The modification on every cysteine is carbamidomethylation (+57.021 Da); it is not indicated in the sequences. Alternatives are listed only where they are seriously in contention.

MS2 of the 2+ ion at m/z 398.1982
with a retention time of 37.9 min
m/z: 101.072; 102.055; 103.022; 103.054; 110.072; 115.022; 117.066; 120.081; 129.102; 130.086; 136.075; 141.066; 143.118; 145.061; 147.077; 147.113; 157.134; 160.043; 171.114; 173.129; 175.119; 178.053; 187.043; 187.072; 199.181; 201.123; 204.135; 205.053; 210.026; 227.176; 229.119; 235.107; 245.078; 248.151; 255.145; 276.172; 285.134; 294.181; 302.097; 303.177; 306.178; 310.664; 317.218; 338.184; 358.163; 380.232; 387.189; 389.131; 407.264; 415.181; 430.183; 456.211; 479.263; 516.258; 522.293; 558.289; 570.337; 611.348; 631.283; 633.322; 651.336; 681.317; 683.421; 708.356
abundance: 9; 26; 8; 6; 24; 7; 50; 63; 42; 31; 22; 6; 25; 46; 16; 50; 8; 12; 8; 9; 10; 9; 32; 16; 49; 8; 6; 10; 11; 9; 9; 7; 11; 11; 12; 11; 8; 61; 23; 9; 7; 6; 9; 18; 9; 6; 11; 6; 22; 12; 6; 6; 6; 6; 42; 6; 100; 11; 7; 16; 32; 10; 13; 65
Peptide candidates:
* SGEDLFK: 99%
Mods: none
Chemical formula: C35H54N8O13
Precursor error: +1.0 ppm
Intensity explained: 53%
Cleavages seen: 6 of 6
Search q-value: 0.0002
Residues whose order the peaks leave open: none
Fragment assignments: 102.055 imm(E) | 117.066 a2 | 120.081 imm(F) | 129.102 y1-H2O | 130.086 y1-NH3 | 145.061 b2 | 147.113 y1 | 187.072 int(GE) | 201.123 int(DL-CO) | 229.119 int(DL) | 245.078 int(ED) | 276.172 y2-H2O | 294.181 y2 | 302.097 int(GED) | 358.163 int(EDL) | 389.131 b4 | 407.264 y3 | 415.181 int(GEDL) | 522.293 y4 | 633.322 y5-H2O | 651.336 y5 | 708.356 y6

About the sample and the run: Enzymatic digestion was performed using trypsin. Instrument: Q Exactive; fragmentation: HCD.